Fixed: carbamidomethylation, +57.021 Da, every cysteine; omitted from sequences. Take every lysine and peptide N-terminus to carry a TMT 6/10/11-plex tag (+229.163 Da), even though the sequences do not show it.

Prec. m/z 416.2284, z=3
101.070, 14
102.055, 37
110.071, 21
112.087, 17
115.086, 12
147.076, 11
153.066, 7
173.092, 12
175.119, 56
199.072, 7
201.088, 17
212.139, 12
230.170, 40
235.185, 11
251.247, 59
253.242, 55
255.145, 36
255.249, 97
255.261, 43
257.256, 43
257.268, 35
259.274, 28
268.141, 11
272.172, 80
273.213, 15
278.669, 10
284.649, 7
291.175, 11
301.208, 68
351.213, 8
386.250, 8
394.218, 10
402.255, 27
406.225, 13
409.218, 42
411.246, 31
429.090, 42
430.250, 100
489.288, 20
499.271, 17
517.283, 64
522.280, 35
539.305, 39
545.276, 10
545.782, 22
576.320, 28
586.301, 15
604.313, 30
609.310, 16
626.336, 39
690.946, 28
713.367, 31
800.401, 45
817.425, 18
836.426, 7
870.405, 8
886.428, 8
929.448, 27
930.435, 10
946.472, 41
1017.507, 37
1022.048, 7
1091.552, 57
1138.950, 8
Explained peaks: 430.250: b2+ | 272.172: y2+ | 301.208: b1+ | 517.283: b3+ | 175.119: y1+ | 800.401: y7-NH3+ | 409.218: y7++ | 946.472: y8+ | 230.170: intact tag | 539.305: y4-NH3+ | 626.336: y5-NH3+ | 102.055: Imm-E | 255.145: y2-NH3+ | 713.367: y6-NH3+ | 411.246: y3-NH3+ | 604.313: b4+ | 576.320: a4+ | 402.255: a2+ | 929.448: y8-NH3+ | 489.288: a3+ | 817.425: y7+ | 112.087: Imm-R-NH3 | 499.271: b3-H2O+ | 586.301: b4-H2O+ | 273.213: a1+ | 101.070: Imm-Q | 278.669: y4++
Best candidate: AESSSQRPR 0.99
Modifications: only the fixed ones
Molecular formula: C47[13C]4H88N17[15N]O18
Calculated mass: 1245.6629 Da
Error: +0.4 ppm
Backbone bonds with an ion: 7 of 8
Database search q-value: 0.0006
From protein: Nucleolar protein interacting with the FHA domain of MKI67 (A0A3Q2GNA2)
Position in protein: 47-55
Precursor neutral mass: 1245.663 Da
Residues whose order the peaks leave open: Q6-R7

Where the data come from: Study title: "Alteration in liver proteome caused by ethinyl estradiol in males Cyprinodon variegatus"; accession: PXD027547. Material from Cyprinodon variegatus was analysed. Sample details: run type: fraction series; material: liver; sex: male; TMT mix: 5 ethinyl estradiol 100 ng/L pools and 5 solvent control (DMSO) pools; time: 7 days exposure. The protein sample was treated with trypsin for digestion. The experiment used LTQ Orbitrap Elite as its mass spectrometer.